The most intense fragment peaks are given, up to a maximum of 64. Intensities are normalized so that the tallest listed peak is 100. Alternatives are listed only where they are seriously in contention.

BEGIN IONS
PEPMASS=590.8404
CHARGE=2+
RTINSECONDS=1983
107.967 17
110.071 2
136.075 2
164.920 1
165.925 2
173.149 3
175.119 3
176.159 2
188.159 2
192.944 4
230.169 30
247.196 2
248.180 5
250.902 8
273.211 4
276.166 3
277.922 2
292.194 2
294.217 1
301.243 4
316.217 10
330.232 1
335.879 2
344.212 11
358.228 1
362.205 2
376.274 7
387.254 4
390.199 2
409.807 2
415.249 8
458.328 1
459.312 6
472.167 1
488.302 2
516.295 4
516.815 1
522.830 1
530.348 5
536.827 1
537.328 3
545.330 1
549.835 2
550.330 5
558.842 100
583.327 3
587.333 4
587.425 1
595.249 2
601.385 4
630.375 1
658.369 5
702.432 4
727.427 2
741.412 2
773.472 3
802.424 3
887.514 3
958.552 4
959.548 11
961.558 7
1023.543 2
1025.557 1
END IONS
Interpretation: (+229.16)-NATAAM(+15.99)K(+229.16)
Chance of being right: 99%
Matched intensity: 60% | Bonds covered: 6 of 6 | Precursor neutral mass: 1179.666 Da
Fragment annotation: 376.27 y1; 344.21 b1; 415.25 b2; 516.30 b3; 587.33 b4; 658.37 b5; 459.31 y2-CH4SO; 530.35 y3-CH4SO; 601.39 y4-CH4SO; 702.43 y5-CH4SO; 773.47 y6-CH4SO; 316.22 a1; 387.25 a2; 488.30 a3; 630.38 a5; 558.84 p-CH4SO^2+; 230.17 tag ion

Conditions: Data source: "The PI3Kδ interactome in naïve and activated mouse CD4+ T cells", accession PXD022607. Organism of origin: Mus musculus. The sample: material: CD4+ T cell blasts; extract: streptavidin affinity purification; mixed: p110δ-AviTag vs control pull-down, unstimulated vs TCR-stimulated. Proteolysis was carried out with trypsin. Mass spectrometer Q Exactive Plus, fragmentation HCD.